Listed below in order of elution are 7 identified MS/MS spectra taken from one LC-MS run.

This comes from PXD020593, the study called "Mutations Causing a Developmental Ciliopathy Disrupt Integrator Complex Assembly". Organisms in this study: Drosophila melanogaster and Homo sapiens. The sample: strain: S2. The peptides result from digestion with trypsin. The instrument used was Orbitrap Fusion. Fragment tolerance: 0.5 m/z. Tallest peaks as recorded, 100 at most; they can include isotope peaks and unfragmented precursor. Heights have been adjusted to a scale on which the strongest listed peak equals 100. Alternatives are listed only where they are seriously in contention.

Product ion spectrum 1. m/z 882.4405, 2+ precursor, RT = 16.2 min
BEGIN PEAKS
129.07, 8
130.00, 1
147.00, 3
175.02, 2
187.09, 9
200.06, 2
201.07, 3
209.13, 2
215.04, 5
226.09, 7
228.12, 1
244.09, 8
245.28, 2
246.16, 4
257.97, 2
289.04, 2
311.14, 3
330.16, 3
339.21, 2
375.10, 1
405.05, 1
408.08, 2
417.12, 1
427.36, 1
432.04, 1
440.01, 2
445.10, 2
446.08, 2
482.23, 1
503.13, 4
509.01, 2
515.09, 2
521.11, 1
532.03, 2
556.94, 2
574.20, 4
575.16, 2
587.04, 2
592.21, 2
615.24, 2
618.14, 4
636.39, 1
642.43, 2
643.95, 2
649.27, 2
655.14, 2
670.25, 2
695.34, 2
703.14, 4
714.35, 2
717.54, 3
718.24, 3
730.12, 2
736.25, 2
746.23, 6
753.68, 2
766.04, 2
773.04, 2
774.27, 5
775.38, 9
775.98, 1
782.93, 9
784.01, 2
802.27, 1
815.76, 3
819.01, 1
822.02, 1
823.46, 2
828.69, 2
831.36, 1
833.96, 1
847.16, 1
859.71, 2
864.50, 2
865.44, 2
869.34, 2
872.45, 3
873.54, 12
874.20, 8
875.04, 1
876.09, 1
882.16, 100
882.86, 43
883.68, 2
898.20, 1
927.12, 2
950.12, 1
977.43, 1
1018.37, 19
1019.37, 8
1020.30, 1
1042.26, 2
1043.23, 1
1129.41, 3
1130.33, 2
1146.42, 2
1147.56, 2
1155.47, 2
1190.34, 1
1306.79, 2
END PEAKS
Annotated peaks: 129.07 -> y1-H2O | 147.00 -> y1 | 187.09 -> a2 | 215.04 -> b2 | 228.12 -> y2-H2O | 246.16 -> y2 | 330.16 -> b3 | 375.10 -> y3 | 503.13 -> y5 | 574.20 -> y6 | 575.16 -> y6 13C | 618.14 -> b5 | 703.14 -> y7 | 718.24 -> a6 | 746.23 -> b6 | 774.27 -> y8 | 775.38 -> y14^2+ | 873.54 -> prec-H2O^2+ | 874.20 -> prec-NH3^2+ | 1018.37 -> y10 | 1019.37 -> y10 13C | 1129.41 -> y11-NH3 | 1130.33 -> y11-NH3 13C | 1146.42 -> y11 | 1147.56 -> y11 13C | 1190.34 -> b10
Possible identities: {"TIDKC(+57.02)QPFAEAGAEVK": "90%"}
Mass error: +5.9 ppm | Organism: Drosophila melanogaster | Precursor neutral mass: 1762.866 Da

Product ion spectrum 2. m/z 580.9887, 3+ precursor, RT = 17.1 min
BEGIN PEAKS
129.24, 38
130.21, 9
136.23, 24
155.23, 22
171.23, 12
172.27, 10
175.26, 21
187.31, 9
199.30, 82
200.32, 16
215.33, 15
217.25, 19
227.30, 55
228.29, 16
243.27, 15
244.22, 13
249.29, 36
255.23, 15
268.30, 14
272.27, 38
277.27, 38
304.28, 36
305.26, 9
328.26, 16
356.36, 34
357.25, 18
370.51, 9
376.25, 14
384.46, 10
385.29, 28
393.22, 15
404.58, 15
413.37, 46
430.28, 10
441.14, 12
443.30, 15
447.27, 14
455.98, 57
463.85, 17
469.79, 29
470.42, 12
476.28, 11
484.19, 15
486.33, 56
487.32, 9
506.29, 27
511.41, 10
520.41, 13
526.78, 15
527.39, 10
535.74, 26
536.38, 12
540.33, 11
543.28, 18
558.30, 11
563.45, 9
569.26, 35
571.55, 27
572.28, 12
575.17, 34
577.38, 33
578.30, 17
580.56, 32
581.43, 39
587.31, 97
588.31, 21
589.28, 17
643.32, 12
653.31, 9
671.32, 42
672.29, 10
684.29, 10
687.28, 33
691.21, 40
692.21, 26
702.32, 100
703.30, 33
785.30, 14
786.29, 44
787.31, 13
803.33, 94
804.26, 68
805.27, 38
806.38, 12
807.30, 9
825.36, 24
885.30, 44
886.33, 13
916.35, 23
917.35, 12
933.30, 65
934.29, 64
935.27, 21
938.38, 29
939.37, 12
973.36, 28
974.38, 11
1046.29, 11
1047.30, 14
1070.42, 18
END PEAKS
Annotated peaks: 272.27 -> y2 | 385.29 -> y3 | 413.37 -> b8^2+ | 443.30 -> b4 | 469.79 -> b9^2+ | 486.33 -> y4 | 520.41 -> b10^2+ | 535.74 -> y10^2+ | 558.30 -> b5 | 575.17 -> prec-H2O^3+ | 587.31 -> y5 | 588.31 -> y5 13C | 643.32 -> a6 | 653.31 -> b6-H2O | 671.32 -> b6 | 672.29 -> b6 13C | 684.29 -> y6-H2O | 702.32 -> y6 | 703.30 -> y6 13C | 803.33 -> y7 | 825.36 -> b8
Possible identities: {"KGEKDIPGLTDTTIPR": "99%"}
Mass error: +1.4 ppm | Precursor neutral mass: 1739.944 Da

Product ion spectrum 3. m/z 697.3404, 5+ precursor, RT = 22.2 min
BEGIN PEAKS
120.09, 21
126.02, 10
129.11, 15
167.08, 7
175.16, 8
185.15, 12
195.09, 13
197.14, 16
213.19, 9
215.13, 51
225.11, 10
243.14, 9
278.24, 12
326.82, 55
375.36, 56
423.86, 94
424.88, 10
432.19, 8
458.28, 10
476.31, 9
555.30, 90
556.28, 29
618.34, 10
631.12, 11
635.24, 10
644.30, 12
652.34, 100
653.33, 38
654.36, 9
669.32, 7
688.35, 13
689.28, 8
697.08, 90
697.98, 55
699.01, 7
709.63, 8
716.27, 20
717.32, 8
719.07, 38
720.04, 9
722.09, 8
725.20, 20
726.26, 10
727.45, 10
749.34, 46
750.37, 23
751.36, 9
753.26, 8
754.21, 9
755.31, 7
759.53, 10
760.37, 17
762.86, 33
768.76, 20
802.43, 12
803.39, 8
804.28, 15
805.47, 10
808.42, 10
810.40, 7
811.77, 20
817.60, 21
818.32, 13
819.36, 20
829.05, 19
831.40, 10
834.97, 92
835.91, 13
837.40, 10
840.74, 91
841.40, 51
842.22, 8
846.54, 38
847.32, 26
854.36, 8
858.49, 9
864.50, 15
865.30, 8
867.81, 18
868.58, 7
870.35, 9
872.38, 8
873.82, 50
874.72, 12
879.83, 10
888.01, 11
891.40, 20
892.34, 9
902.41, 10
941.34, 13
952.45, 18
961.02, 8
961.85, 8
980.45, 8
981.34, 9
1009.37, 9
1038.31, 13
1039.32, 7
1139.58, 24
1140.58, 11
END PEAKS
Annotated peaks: 120.09 -> imm. F | 175.16 -> y1 | 215.13 -> a2 | 225.11 -> b2-H2O | 243.14 -> b2 | 326.82 -> y6^2+ | 375.36 -> y7^2+ | 423.86 -> y8^2+ or b7^2+ | 458.28 -> y4 | 555.30 -> y5 | 556.28 -> y5 13C | 652.34 -> y6 | 653.33 -> y6 13C | 749.34 -> y7 | 750.37 -> y7 13C | 760.37 -> b12^2+ | 846.54 -> y8
Possible identities: {"EIDDEDEEKYRPPPAHHNMFSVPPPPILGR": "99%"}
Mass error: -2.0 ppm | Organism: Drosophila melanogaster | Precursor neutral mass: 3481.666 Da

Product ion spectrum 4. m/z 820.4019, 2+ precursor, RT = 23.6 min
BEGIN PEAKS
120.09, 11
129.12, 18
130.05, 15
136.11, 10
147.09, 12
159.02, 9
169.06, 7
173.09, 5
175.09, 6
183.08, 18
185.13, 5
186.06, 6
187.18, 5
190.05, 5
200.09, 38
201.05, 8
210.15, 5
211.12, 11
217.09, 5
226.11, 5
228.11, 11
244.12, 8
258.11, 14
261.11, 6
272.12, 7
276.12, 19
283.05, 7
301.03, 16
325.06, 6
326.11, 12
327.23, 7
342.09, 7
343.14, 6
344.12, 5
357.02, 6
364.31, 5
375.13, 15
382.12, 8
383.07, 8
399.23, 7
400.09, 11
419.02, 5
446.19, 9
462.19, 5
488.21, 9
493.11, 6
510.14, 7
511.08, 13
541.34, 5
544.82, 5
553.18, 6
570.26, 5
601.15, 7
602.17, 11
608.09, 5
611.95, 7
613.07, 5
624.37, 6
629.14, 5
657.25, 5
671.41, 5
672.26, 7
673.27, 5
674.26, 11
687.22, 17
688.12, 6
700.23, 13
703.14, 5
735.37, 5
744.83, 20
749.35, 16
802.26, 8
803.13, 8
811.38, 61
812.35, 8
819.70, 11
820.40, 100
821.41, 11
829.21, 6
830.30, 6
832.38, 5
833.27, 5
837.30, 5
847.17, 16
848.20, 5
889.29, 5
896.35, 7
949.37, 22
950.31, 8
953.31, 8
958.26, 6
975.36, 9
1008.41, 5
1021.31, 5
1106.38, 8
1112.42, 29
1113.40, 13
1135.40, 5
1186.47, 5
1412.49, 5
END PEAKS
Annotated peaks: 120.09 -> imm. F | 129.12 -> y1-H2O | 136.11 -> imm. Y | 147.09 -> y1 | 200.09 -> a2 | 210.15 -> b2-H2O | 211.12 -> b2-NH3 | 228.11 -> b2 | 258.11 -> y2-H2O | 276.12 -> y2 | 325.06 -> b3-H2O | 326.11 -> b3-NH3 | 343.14 -> b3 | 375.13 -> y3 | 382.12 -> b4-H2O | 383.07 -> b4-NH3 | 400.09 -> b4 | 488.21 -> y4 | 510.14 -> b5-H2O | 511.08 -> b5-NH3 | 602.17 -> y5 | 674.26 -> b6-NH3 | 749.35 -> y6 | 802.26 -> b7-H2O | 811.38 -> prec-H2O^2+ | 949.37 -> y8 | 950.31 -> y8 13C | 1112.42 -> y9 | 1113.40 -> y9 13C | 1135.40 -> b10-NH3 | 1412.49 -> y12
Possible identities: {"QVDGQYEAFNLVEK": "99%"}
Mass error: +0.2 ppm | Organism: Drosophila melanogaster | Precursor neutral mass: 1638.789 Da

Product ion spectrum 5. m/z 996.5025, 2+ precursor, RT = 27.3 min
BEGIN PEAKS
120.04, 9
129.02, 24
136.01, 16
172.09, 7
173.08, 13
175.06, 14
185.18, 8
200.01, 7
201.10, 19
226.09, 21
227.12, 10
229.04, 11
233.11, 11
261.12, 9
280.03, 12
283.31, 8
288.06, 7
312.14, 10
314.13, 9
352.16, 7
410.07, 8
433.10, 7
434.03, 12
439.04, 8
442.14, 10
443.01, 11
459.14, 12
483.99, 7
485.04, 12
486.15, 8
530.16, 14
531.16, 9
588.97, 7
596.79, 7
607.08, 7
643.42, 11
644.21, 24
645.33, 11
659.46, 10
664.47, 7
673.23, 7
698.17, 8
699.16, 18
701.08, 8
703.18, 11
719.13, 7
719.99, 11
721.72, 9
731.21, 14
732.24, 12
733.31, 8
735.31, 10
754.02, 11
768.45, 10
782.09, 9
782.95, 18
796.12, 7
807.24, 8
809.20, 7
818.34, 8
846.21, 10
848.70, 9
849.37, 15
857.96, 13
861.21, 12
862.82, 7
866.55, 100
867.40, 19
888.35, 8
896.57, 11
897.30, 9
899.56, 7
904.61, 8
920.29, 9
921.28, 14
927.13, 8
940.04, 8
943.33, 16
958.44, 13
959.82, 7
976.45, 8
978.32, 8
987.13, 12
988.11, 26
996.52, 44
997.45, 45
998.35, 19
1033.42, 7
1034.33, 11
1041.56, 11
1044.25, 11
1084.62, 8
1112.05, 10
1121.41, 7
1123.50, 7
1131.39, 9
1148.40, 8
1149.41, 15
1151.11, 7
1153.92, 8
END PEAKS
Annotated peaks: 120.04 -> imm. F | 136.01 -> imm. Y | 175.06 -> y1 | 233.11 -> a2 | 261.12 -> b2 | 312.14 -> y2 | 459.14 -> y3 | 530.16 -> y4 | 643.42 -> y5 | 754.02 -> y13^2+ | 866.55 -> y15^2+ | 920.29 -> y7 | 940.04 -> y16^2+ | 1033.42 -> y8 | 1148.40 -> y9
Possible identities: {"IFPQGSDVDINYLAFHR": "99%"}
Mass error: +0.2 ppm | Organism: Drosophila melanogaster | Precursor neutral mass: 1990.990 Da

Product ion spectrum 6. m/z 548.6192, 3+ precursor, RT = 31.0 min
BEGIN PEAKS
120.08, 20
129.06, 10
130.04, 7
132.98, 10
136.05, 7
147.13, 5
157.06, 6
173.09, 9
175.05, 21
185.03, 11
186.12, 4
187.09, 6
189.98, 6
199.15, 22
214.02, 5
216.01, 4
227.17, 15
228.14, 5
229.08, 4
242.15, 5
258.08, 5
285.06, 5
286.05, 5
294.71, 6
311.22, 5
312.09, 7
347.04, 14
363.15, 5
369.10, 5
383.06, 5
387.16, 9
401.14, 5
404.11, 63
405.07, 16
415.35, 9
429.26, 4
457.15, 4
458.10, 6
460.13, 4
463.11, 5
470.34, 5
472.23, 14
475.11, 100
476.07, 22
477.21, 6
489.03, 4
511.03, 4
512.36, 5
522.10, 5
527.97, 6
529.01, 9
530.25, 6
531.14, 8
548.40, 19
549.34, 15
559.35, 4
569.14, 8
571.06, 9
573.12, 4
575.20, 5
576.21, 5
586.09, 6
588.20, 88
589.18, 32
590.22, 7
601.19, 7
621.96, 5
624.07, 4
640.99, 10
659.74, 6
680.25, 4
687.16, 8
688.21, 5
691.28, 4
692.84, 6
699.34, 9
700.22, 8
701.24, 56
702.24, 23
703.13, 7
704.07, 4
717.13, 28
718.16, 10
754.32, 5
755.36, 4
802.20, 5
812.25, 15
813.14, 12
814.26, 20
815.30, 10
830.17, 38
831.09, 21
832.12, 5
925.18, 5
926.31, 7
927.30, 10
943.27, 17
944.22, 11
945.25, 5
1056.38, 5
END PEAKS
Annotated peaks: 175.05 -> y1 | 258.08 -> b2 | 347.04 -> y3 | 383.06 -> b4-NH3 | 404.11 -> y4 | 405.07 -> y4 13C | 458.10 -> y5-NH3 | 472.23 -> b9^2+ | 475.11 -> y5 | 476.07 -> y5 13C | 571.06 -> y6-NH3 | 586.09 -> b6 | 588.20 -> y6 | 589.18 -> y6 13C | 701.24 -> y7 | 702.24 -> y7 13C | 717.13 -> b7 | 718.16 -> b7 13C | 812.25 -> b8-H2O | 814.26 -> y8 | 815.30 -> y8 13C | 830.17 -> b8 | 831.09 -> b8 13C | 927.30 -> y9 | 943.27 -> b9 | 944.22 -> b9 13C | 1056.38 -> b10
Possible identities: {"QEAAEGMLIILAGGDR": "99%"}
Mass error: +0.6 ppm | Organism: Drosophila melanogaster | Precursor neutral mass: 1642.836 Da

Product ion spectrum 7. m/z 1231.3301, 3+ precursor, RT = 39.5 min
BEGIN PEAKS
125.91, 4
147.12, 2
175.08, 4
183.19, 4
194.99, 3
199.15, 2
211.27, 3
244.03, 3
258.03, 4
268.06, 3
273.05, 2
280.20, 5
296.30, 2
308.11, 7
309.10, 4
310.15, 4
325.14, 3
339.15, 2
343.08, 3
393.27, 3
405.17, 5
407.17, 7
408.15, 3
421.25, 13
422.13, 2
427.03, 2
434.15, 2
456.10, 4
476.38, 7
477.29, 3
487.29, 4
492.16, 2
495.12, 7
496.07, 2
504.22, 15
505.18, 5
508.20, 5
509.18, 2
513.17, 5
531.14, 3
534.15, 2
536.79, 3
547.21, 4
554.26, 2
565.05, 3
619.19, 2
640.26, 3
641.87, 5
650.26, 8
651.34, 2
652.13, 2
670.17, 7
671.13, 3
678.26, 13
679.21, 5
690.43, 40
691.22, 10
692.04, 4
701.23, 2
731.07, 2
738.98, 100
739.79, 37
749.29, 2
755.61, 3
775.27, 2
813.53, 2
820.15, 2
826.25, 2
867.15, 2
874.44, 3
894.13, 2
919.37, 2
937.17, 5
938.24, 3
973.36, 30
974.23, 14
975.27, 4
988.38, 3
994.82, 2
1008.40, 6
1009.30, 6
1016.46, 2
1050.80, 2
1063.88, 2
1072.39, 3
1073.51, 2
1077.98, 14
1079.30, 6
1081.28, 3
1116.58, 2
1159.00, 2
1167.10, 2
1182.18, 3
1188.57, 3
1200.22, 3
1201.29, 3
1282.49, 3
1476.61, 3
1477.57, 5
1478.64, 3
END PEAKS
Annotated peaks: 175.08 -> y1 | 531.14 -> b6 | 690.43 -> y12^2+ | 738.98 -> y13^2+ | 826.25 -> b9 | 973.36 -> y8 | 974.23 -> y8 13C | 1077.98 -> y20^2+
Possible identities: {"STPSSAPPTC(+57.02)TLPVAAPPILSGLPPPLVPQTPFIDR": "90%"}
Mass error: -0.3 ppm | Organism: Drosophila melanogaster | Precursor neutral mass: 3690.968 Da